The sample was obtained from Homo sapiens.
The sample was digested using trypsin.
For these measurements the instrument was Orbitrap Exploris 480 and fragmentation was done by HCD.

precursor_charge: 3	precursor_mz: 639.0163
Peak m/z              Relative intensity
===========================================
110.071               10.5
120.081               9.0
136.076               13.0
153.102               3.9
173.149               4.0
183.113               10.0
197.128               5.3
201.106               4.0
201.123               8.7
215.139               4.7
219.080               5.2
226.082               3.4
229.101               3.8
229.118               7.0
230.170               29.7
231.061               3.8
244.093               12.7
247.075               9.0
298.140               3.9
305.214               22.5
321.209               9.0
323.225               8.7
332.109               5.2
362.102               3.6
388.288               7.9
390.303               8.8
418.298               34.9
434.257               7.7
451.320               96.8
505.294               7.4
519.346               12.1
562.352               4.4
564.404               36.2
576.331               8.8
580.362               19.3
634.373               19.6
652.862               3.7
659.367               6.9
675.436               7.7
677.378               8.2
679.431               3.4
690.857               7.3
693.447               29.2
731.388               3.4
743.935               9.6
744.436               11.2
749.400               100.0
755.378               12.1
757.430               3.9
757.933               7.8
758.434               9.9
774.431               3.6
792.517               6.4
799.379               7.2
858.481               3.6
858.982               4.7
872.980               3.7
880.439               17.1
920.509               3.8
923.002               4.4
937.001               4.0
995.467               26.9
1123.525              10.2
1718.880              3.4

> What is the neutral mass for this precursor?
That works out to 1914.027 Da: (m/z − 1.00728) × 3.

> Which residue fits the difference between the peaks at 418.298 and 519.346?
Delta = 101.048; match: threonine (T) (residue mass 101.048).

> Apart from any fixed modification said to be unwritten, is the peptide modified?
Yes, the peptide has a TMTpro tag on the N-terminus and a TMTpro tag on K11.

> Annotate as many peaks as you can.
451.320 [y1 +K(+304.21)], 564.404 [y2 +L], 693.447 [y3 +E], 792.517 [y4 +V], 418.298 [b1 +(+304.21)-I], 519.346 [b2 +T], 634.373 [b3 +D], 749.400 [b4 +D], 880.439 [b5 +M], 995.467 [b6 +D], 1123.525 [b7 +Q], 675.436 [y3-H2O], 731.388 [b4-H2O], 390.303 [a1], 201.123 [internal VE-CO], 219.080 [internal DM-CO], 229.118 [internal VE], 231.061 [internal DD], 244.093 [internal DQ], 247.075 [internal DM], 332.109 [internal TDD], 362.102 [internal DDM], 305.214 [whole tag]

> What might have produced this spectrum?
(+304.21)-ITDDMDQVELK(+304.21) (prob. 99%)

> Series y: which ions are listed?
y1, y2, y3 and y4.

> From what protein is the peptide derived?
DnaJ homolog subfamily A member 4 (DNAJA4, Q8WW22), residues 355 to 365.